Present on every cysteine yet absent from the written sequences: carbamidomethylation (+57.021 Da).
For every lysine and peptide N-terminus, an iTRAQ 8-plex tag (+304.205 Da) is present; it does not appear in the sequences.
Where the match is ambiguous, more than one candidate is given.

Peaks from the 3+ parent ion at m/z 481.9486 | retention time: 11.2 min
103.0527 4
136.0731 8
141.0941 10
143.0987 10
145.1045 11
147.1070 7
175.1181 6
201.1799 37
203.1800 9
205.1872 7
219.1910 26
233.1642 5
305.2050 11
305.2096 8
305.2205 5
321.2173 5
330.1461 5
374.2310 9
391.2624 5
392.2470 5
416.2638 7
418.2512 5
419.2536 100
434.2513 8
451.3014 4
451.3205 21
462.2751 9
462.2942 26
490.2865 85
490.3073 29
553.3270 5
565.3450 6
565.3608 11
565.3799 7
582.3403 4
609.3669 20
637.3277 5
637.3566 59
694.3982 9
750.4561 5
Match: NAFIENK [98%]
Modified residues: only the fixed ones
Elemental formula: C51[13C]14H106N16[15N]2O18
Calculated monoisotopic mass: 1442.8343 Da
Bonds covered: 6 of 6
Residues the ladder does not order: none
Annotated peaks:
451.3205: y1
565.3608: y2
694.3982: y3
419.2536: b1
490.2865: b2
637.3566: b3
750.4561: b4
391.2624: a1
462.2942: a2
609.3669: a3
305.2096: whole tag

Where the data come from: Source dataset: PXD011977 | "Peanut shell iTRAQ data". Biological source: Arachis hypogaea. Recorded for this sample: run type: fraction series; material: shell; extract: high-pH reversed-phase peptide fraction; itraq channels: mixed treatment conditions. The proteins underwent trypsin digestion. Spectrometer: TripleTOF 5600.